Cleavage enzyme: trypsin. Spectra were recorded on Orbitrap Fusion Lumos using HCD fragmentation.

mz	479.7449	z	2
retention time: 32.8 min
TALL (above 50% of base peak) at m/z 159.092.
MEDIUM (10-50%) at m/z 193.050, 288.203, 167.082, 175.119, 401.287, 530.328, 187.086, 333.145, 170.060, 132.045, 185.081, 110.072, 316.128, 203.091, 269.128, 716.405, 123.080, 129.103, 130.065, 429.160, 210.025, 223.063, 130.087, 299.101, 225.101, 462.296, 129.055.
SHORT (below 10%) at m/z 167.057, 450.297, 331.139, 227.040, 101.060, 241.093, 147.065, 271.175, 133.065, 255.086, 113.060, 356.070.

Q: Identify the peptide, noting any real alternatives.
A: [Gln->pyro-Glu]-QMWEILR
How sure: 99%

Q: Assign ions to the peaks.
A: Imm-W at 159.092, y2 at 288.203, y1 at 175.119, y3 at 401.287, y4 at 530.328, y5 at 716.405, b3 at 429.160, y2-17 at 271.175

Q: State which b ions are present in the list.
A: b3.

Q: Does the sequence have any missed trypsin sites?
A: Missed sites: 0.

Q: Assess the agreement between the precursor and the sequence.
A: The error is +1.1 ppm, given a calculated m/z of 479.7444.